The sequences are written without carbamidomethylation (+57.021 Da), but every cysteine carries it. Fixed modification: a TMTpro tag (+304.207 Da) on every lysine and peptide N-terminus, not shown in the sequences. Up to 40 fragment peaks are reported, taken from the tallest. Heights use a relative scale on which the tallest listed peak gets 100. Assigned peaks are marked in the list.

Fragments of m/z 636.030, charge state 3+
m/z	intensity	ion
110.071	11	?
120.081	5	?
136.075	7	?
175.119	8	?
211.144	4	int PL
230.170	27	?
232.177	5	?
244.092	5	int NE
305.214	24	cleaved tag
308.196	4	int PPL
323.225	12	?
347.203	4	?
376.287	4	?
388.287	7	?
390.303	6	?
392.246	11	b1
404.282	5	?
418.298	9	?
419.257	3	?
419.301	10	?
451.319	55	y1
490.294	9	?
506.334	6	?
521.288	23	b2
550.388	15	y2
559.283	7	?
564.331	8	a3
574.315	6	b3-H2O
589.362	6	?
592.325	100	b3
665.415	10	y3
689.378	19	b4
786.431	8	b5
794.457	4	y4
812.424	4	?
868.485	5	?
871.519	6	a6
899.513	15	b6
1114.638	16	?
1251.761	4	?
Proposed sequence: SEAPPLVNEDVK (very strong)
Modifications: only the fixed ones
Molecular formula: C72[13C]14H142N16[15N]4O27
Calculated monoisotopic mass: 1905.0704 Da
Bonds covered: 10 of 11
Protein's organism: Mus musculus
Measured neutral mass: 1905.068 Da
Termini: one end was not made by the enzyme
Residues the ladder does not order: V7-N8

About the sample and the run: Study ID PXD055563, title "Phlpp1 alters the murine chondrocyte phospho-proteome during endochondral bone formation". In terms of species, the sample is from Mus musculus. Sample details: material: chondrocytes; extract: total protein (unenriched); fraction: 07. The peptides result from digestion with trypsin. Instrument | Orbitrap Fusion Lumos.